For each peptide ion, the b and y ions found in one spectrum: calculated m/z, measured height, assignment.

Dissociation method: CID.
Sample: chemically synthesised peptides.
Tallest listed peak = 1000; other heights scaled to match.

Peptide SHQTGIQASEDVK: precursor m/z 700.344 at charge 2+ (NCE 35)
225.0982 / 688 [b(2)], 246.1812 / 312 [y(2)], 353.1568 / 364 [b(3)], 361.2082 / 65 [y(3)],
454.2045 / 195 [b(4)], 455.7225 / 39 [b(9)^2+], 490.2508 / 104 [y(4)], 511.2259 / 91 [b(5)],
577.2828 / 234 [y(5)], 588.2988 / 65 [y(11)^2+], 624.3100 / 377 [b(6)], 627.2914 / 52 [b(12)^2+],
648.3199 / 351 [y(6)], 656.8282 / 208 [y(12)^2+], 752.3686 / 234 [b(7)], 776.3785 / 390 [y(7)],
823.4057 / 208 [b(8)], 889.4625 / 143 [y(8)], 910.4377 / 65 [b(9)], 946.4840 / 610 [y(9)],
1039.4803 / 143 [b(10)], 1047.5317 / 1000 [y(10)], 1154.5072 / 636 [b(11)], 1175.5902 / 961 [y(11)],
1253.5757 / 182 [b(12)]

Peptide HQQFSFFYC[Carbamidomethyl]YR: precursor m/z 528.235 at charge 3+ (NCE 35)
175.1190 / 30 [y(1)], 249.6101 / 30 [y(3)^2+], 314.6455 / 140 [b(5)^2+], 331.1418 / 360 [y(4)^2+],
338.1823 / 90 [y(2)], 388.1797 / 100 [b(6)^2+], 394.1833 / 30 [b(3)], 404.6760 / 670 [y(5)^2+],
461.7140 / 770 [b(7)^2+], 478.2102 / 260 [y(6)^2+], 498.2129 / 410 [y(3)], 521.7262 / 60 [y(7)^2+],
541.2518 / 50 [b(4)], 543.2456 / 210 [b(8)^2+], 623.2609 / 120 [b(9)^2+], 628.2838 / 180 [b(5)],
659.2897 / 30 [y(9)^2+], 661.2762 / 1000 [y(4)], 704.7926 / 70 [b(10)^2+], 775.3522 / 750 [b(6)],
808.3447 / 430 [y(5)], 922.4206 / 260 [b(7)], 955.4131 / 80 [y(6)], 1042.4451 / 20 [y(7)],
1085.4839 / 10 [b(8)]

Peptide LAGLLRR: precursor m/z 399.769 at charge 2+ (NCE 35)
175.1190 / 1000 [y(1)], 185.1284 / 405 [b(2)], 242.1499 / 357 [b(3)], 279.1977 / 143 [y(4)^2+],
307.7085 / 786 [y(5)^2+], 312.7132 / 107 [b(6)^2+], 331.2201 / 107 [y(2)], 343.2270 / 869 [y(6)^2+],
355.2340 / 226 [b(4)], 444.3041 / 298 [y(3)], 468.3181 / 107 [b(5)], 557.3882 / 202 [y(4)],
614.4097 / 345 [y(5)], 624.4191 / 1000 [b(6)], 685.4468 / 131 [y(6)]

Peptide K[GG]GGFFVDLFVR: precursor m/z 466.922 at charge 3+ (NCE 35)
175.1190 / 40 [y(1)], 267.6736 / 100 [y(4)^2+], 274.1874 / 270 [y(2)], 325.1870 / 170 [y(5)^2+],
326.1661 / 90 [b(5)^2+], 374.7213 / 140 [y(6)^2+], 375.7003 / 470 [b(6)^2+], 421.2558 / 1000 [y(3)],
433.2138 / 340 [b(7)^2+], 448.2554 / 20 [y(7)^2+], 489.7558 / 530 [b(8)^2+], 504.2565 / 40 [b(4)],
534.3398 / 260 [y(4)], 563.2900 / 130 [b(9)^2+], 578.8111 / 10 [y(10)^2+], 612.8242 / 110 [b(10)^2+],
649.3668 / 730 [y(5)], 651.3250 / 510 [b(5)], 748.4352 / 30 [y(6)], 750.3933 / 170 [b(6)],
865.4203 / 150 [b(7)]

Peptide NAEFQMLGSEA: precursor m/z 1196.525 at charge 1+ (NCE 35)
462.1983 / 21 [b(4)], 476.2351 / 21 [y(5)], 590.2569 / 31 [b(5)], 607.2756 / 115 [y(6)],
721.2974 / 250 [b(6)], 735.3342 / 115 [y(7)], 834.3815 / 542 [b(7)], 882.4026 / 94 [y(8)],
891.4029 / 188 [b(8)], 978.4349 / 375 [b(9)], 1011.4452 / 42 [y(9)], 1082.4823 / 21 [y(10)],
1107.4775 / 1000 [b(10)]

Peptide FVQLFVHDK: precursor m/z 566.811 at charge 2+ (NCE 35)
247.1441 / 310 [b(2)], 249.6372 / 36 [y(4)^2+], 262.1397 / 190 [y(2)], 323.1714 / 24 [y(5)^2+],
375.2027 / 464 [b(3)], 379.7134 / 71 [y(6)^2+], 399.1987 / 310 [y(3)], 436.2449 / 155 [b(7)^2+],
443.7427 / 476 [y(7)^2+], 488.2867 / 286 [b(4)], 493.7584 / 310 [b(8)^2+], 498.2671 / 393 [y(4)],
635.3552 / 167 [b(5)], 645.3355 / 786 [y(5)], 734.4236 / 190 [b(6)], 758.4196 / 786 [y(6)],
871.4825 / 286 [b(7)], 886.4781 / 1000 [y(7)], 985.5466 / 226 [y(8)], 986.5094 / 322 [b(8)]

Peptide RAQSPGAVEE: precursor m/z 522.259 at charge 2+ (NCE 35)
148.0604 / 10 [y(1)], 277.1030 / 250 [y(2)], 334.6774 / 20 [b(7)^2+], 356.2041 / 120 [b(3)],
376.1714 / 210 [y(3)], 384.2116 / 180 [b(8)^2+], 443.2361 / 340 [b(4)], 447.2086 / 20 [y(4)],
448.7329 / 610 [b(9)^2+], 504.2300 / 110 [y(5)], 597.3104 / 20 [b(6)], 601.2828 / 300 [y(6)],
668.3475 / 400 [b(7)], 688.3148 / 100 [y(7)], 767.4158 / 1000 [b(8)], 896.4584 / 390 [b(9)]

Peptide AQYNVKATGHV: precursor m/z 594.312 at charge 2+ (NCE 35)
200.1030 / 210 [b(2)], 255.1452 / 60 [y(2)], 312.1666 / 70 [y(3)], 356.2110 / 20 [y(7)^2+],
363.1663 / 120 [b(3)], 388.2085 / 20 [b(7)^2+], 413.2143 / 120 [y(4)], 467.2431 / 50 [b(9)^2+],
477.2092 / 230 [b(4)], 484.2514 / 220 [y(5)], 494.7642 / 870 [y(9)^2+], 535.7725 / 960 [b(10)^2+],
558.7935 / 190 [y(10)^2+], 576.2776 / 1000 [b(5)], 612.3464 / 410 [y(6)], 704.3726 / 30 [b(6)],
711.4148 / 150 [y(7)], 775.4097 / 80 [b(7)], 825.4577 / 350 [y(8)], 876.4574 / 140 [b(8)],
933.4789 / 100 [b(9)], 988.5211 / 620 [y(9)], 1070.5377 / 20 [b(10)]

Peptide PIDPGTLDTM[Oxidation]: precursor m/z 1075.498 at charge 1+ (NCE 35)
326.1711 / 20 [b(3)], 480.2453 / 20 [b(5)], 495.2119 / 10 [y(4)], 581.2930 / 50 [b(6)],
596.2596 / 20 [y(5)], 653.2811 / 20 [y(6)], 694.3770 / 230 [b(7)], 750.3339 / 1000 [y(7)],
809.4039 / 320 [b(8)], 865.3608 / 250 [y(8)], 910.4517 / 230 [b(9)]

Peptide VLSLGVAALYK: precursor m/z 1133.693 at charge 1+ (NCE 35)
423.2602 / 235 [y(3)], 470.2973 / 118 [b(5)], 494.2973 / 745 [y(4)], 565.3344 / 961 [y(5)],
569.3657 / 118 [b(6)], 640.4028 / 216 [b(7)], 664.4028 / 216 [y(6)], 711.4399 / 863 [b(8)],
721.4243 / 784 [y(7)], 824.5240 / 569 [b(9)], 834.5084 / 451 [y(8)], 921.5404 / 1000 [y(9)],
987.5873 / 608 [b(10)], 1034.6245 / 98 [y(10)]

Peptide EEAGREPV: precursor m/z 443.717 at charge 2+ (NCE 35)
215.1390 / 1000 [y(2)], 259.0925 / 100 [b(2)], 314.6743 / 743 [y(6)^2+], 330.1296 / 29 [b(3)],
344.1816 / 171 [y(3)], 385.1774 / 71 [b(7)^2+], 387.1510 / 29 [b(4)], 500.2827 / 71 [y(4)],
543.2521 / 43 [b(5)], 557.3042 / 529 [y(5)], 628.3413 / 357 [y(6)], 672.2947 / 29 [b(6)]

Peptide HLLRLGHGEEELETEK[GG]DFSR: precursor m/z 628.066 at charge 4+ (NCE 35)
251.1503 / 90 [b(2)], 260.6714 / 10 [b(4)^2+], 262.1510 / 90 [y(2)], 276.5048 / 30 [b(7)^3+],
299.1471 / 10 [y(6)^3+], 338.5262 / 20 [b(9)^3+], 375.8439 / 10 [y(8)^3+], 381.5403 / 20 [b(10)^3+],
383.6957 / 170 [y(5)^2+], 409.2194 / 270 [y(3)], 413.5386 / 20 [y(9)^3+], 414.2536 / 50 [b(7)^2+],
424.5546 / 60 [b(11)^3+], 442.7643 / 60 [b(8)^2+], 448.2170 / 70 [y(6)^2+], 456.5528 / 30 [y(10)^3+],
462.2492 / 190 [b(12)^3+], 498.7409 / 370 [y(7)^2+], 505.2634 / 80 [b(13)^3+], 507.2856 / 100 [b(9)^2+],
520.3354 / 40 [b(4)], 524.2463 / 420 [y(4)], 538.9460 / 60 [b(14)^3+], 542.5812 / 60 [y(12)^3+],
561.5883 / 60 [y(13)^3+], 563.2622 / 100 [y(8)^2+], 571.8069 / 190 [b(10)^2+], 607.2746 / 110 [y(14)^3+],
619.8042 / 270 [y(9)^2+], 633.4195 / 20 [b(5)], 636.3282 / 320 [b(11)^2+], 662.6729 / 180 [b(16)^3+],
663.9764 / 80 [y(16)^3+], 684.3255 / 120 [y(10)^2+], 690.4410 / 60 [b(6)], 692.8702 / 350 [b(12)^2+],
701.0151 / 230 [b(17)^3+], 716.0102 / 70 [y(17)^3+], 748.8468 / 110 [y(11)^2+], 750.0380 / 90 [b(18)^3+],
753.7048 / 390 [y(18)^3+], 757.3915 / 1000 [b(13)^2+], 766.3842 / 350 [y(5)], 779.0486 / 300 [b(19)^3+],
791.3995 / 150 [y(19)^3+], 807.9153 / 250 [b(14)^2+], 813.3681 / 50 [y(12)^2+], 827.4999 / 110 [b(7)],
841.8788 / 60 [y(13)^2+], 872.4366 / 170 [b(15)^2+], 884.5213 / 40 [b(8)], 895.4268 / 120 [y(6)],
910.4083 / 20 [y(14)^2+], 993.5056 / 20 [b(16)^2+], 995.4611 / 10 [y(16)^2+], 996.4745 / 150 [y(7)],
1013.5639 / 20 [b(9)], 1125.5171 / 30 [y(8)]

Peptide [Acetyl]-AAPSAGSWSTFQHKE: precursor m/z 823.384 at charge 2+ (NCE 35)
276.1554 / 20 [y(2)], 413.2143 / 60 [y(3)], 440.2140 / 10 [b(5)], 497.2354 / 20 [b(6)],
541.2729 / 30 [y(4)], 584.2675 / 20 [b(7)], 603.7805 / 30 [y(10)^2+], 639.2991 / 60 [y(11)^2+],
682.8151 / 30 [y(12)^2+], 688.3413 / 50 [y(5)], 731.3415 / 1000 [y(13)^2+], 749.8573 / 20 [b(14)^2+],
766.8600 / 350 [y(14)^2+], 789.3890 / 70 [y(6)], 876.4210 / 140 [y(7)], 1062.5004 / 90 [y(8)],
1149.5323 / 60 [y(9)], 1206.5538 / 130 [y(10)], 1277.5909 / 30 [y(11)], 1364.6229 / 20 [y(12)],
1370.6124 / 30 [b(13)], 1461.6757 / 40 [y(13)]